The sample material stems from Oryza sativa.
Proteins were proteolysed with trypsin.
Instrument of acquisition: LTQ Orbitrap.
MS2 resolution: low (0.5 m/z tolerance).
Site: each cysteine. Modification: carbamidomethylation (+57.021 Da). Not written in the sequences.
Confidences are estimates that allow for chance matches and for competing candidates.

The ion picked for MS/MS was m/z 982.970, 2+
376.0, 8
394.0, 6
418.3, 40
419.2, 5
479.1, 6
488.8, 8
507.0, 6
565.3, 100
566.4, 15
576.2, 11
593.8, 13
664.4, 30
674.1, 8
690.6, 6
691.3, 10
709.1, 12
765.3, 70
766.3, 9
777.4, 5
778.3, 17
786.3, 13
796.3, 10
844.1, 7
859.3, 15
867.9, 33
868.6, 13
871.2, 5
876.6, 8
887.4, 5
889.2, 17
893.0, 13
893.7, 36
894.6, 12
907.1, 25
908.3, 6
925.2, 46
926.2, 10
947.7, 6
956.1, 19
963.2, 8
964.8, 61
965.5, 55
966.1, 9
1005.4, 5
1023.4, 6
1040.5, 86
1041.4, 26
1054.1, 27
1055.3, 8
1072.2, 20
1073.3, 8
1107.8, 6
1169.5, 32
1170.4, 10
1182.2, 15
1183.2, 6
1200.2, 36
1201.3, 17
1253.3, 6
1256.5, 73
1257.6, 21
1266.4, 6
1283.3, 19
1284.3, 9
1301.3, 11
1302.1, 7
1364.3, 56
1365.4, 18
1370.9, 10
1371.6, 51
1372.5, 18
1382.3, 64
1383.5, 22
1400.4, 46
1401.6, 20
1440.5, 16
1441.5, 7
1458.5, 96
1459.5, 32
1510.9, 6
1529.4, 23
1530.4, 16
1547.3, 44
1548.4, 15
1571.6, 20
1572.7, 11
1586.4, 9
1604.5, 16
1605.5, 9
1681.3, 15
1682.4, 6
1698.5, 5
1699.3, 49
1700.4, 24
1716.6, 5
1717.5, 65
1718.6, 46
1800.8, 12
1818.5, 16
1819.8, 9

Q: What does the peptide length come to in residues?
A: It has 17 residues.

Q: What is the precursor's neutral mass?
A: Taking the proton mass 1.00728 off the m/z and then multiplying by 2 gives 1963.925 Da.

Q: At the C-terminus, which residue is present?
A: Lysine (K)

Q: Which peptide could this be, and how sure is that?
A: ETYLSDSEFQTVFGITK
Chance of being right: 99%

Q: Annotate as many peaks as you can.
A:
- 376.0: b(3)-H2O+
- 394.0: b(3)+
- 418.3: y(4)+
- 419.2: y(4)+ isotope
- 479.1: a(4)+
- 507.0: b(4)+
- 565.3: y(5)+
- 566.4: y(5)+ isotope
- 576.2: b(5)-H2O+
- 664.4: y(6)+
- 691.3: b(6)-H2O+
- 709.1: b(6)+
- 765.3: y(7)+
- 766.3: y(7)+ isotope
- 777.4: y(14)-H2O++
- 778.3: b(7)-H2O+
- 786.3: y(14)++
- 796.3: b(7)+
- 867.9: y(15)++
- 893.7: y(8)+
- 894.6: y(8)+ isotope
- 907.1: b(8)-H2O+
- 908.3: b(8)-H2O+ isotope
- 925.2: b(8)+
- 926.2: b(8)+ isotope
- 1023.4: y(9)-NH3+
- 1040.5: y(9)+
- 1041.4: y(9)+ isotope
- 1072.2: b(9)+
- 1073.3: b(9)+ isotope
- 1169.5: y(10)+
- 1170.4: y(10)+ isotope
- 1200.2: b(10)+
- 1201.3: b(10)+ isotope
- 1256.5: y(11)+
- 1257.6: y(11)+ isotope
- 1283.3: b(11)-H2O+
- 1284.3: b(11)-H2O+ isotope
- 1301.3: b(11)+
- 1302.1: b(11)+ isotope
- 1371.6: y(12)+
- 1372.5: y(12)+ isotope
- 1400.4: b(12)+
- 1440.5: y(13)-H2O+
- 1458.5: y(13)+
- 1459.5: y(13)+ isotope
- 1571.6: y(14)+
- 1572.7: y(14)+ isotope
- 1604.5: b(14)+
- 1605.5: b(14)+ isotope
- 1716.6: y(15)-H2O+
- 1717.5: b(15)+
- 1718.6: b(15)+ isotope
- 1800.8: b(16)-H2O+

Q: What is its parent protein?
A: Villin-2 (VLN2, Q10L71), residues 929 to 945 (other genes whose proteins hold it: 3).

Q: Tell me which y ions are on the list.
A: y4, y5, y6, y7, y8, y9, y10, y11, y12, y13, y14 and y15.

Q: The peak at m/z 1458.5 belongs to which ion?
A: m/z 1458.5 represents y(13)+, namely the last 13 residues (SDSEFQTVFGITK), charge 1+.

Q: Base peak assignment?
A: At m/z 565.3: y(5)+, corresponding to the last 5 residues (FGITK), charge 1+.